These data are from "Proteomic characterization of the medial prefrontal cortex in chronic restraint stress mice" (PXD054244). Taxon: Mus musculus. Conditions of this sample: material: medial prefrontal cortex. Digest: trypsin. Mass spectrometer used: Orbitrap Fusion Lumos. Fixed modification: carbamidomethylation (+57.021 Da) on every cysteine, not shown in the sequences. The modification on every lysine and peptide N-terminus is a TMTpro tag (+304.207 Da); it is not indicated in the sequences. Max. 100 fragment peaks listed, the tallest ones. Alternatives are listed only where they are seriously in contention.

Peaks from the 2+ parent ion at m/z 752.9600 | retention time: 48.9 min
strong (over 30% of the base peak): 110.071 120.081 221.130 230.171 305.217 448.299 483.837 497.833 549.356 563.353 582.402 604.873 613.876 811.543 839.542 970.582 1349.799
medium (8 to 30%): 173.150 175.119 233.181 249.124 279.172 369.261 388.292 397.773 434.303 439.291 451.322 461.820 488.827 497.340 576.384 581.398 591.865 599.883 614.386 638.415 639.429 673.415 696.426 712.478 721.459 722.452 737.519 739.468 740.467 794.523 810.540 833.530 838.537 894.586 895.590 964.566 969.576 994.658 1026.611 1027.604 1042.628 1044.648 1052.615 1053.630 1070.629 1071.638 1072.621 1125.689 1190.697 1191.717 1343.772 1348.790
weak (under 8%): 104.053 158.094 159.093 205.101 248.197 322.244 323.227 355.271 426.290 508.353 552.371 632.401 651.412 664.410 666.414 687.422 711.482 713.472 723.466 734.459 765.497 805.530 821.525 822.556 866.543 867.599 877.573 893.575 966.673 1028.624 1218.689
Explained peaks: y2 +FL (279.172), b1 +K (737.519), b3 +GT (895.590), b4 +V (994.658), b4^2+ (497.833), b5 +M (1125.689), b5^2+ (563.353), b6^2+ +T (613.876), b7^2+ +F (687.422), b3-18 (877.573), b4-18^2+ (488.827), b6-18^2+ (604.873), a3 (867.599), imm M (104.053), imm F (120.081), cleaved tag (305.217)
Sequence: KGTVMTFL 0.98
Molecular formula: C57[13C]14H119N11[15N]4O17S | Theoretical neutral mass: 1503.8980 Da | Error: +4.9 ppm | Explained intensity: 28% | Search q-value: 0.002 | Taxon: Mus musculus | Precursor neutral mass: 1503.905 Da | Order not fixed by the main ion series: G2-T3